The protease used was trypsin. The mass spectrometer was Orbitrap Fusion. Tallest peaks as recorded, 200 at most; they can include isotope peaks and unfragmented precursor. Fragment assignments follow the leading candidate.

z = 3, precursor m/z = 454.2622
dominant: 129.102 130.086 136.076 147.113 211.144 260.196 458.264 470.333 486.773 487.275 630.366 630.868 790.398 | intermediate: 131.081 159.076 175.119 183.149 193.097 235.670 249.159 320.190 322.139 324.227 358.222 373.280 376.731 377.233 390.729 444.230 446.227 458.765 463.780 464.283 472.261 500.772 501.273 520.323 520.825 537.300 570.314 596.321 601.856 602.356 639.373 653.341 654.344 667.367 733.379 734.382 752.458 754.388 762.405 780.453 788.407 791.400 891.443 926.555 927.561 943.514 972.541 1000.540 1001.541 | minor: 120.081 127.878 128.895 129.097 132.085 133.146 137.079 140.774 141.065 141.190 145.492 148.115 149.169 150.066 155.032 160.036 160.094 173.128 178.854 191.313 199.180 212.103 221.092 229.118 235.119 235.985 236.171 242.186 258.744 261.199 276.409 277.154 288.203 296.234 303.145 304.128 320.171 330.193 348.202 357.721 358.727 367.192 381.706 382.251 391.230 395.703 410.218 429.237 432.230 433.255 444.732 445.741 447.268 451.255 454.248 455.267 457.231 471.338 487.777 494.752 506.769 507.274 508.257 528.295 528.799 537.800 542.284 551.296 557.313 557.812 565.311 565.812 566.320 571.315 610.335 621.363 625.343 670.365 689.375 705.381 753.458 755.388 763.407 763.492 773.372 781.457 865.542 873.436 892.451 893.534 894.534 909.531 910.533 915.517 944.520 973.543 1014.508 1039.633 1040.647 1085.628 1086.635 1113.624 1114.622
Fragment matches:
- 147.113: y1 +K
- 260.196: y2 +I
- 373.280: y3 +L
- 470.333: y4 +P
- 235.670: y4^2+
- 763.492: y6 +RH
- 382.251: y6^2+
- 926.555: y7 +Y
- 463.780: y7^2+
- 1039.633: y8 +I
- 520.323: y8^2+
- 601.856: y9^2+ +Y
- 630.366: y10^2+ +G
- 159.076: b2 +TG
- 322.139: b3 +Y
- 754.388: b6 +IYR
- 891.443: b7 +H
- 446.227: b7^2+
- 494.752: b8^2+ +P
- 551.296: b9^2+ +L
- 129.102: y1-18
- 130.086: y1-17
- 242.186: y2-18
- 909.531: y7-17
- 141.065: b2-18
- 304.128: b3-18
- 873.436: b7-18
- 542.284: b9-18^2+
- 131.081: a2
- 324.227: internal PLI
- 348.202: internal HPL
- 433.255: internal IYR
- 457.231: internal YRH
- 570.314: internal IYRH
- 596.321: internal YIYR
- 136.076: immonium Y
- 132.085: a2 M+1
- 137.079: immonium Y M+1
- 148.115: y1 M+1
- 236.171: y4^2+ M+1
- 261.199: y2 M+1
- 464.283: y7^2+ M+1
- 471.338: y4 M+1
- 520.825: y8^2+ M+1
- 571.315: internal IYRH M+1
- 602.356: y9^2+ M+1
- 630.868: y10^2+ M+1
- 755.388: b6 M+1
- 892.451: b7 M+1
- 910.533: y7-17 M+1
- 927.561: y7 M+1
First choice: TGYIYRHPLIK
Est. probability: 0.99
Modified residues: none; Chemical formula: C65H101N17O15; Calculated mass: 1359.7663 Da; Mass error: -1.1 ppm; Bonds covered: 10 of 10; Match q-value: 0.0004; Residues the ladder does not order: none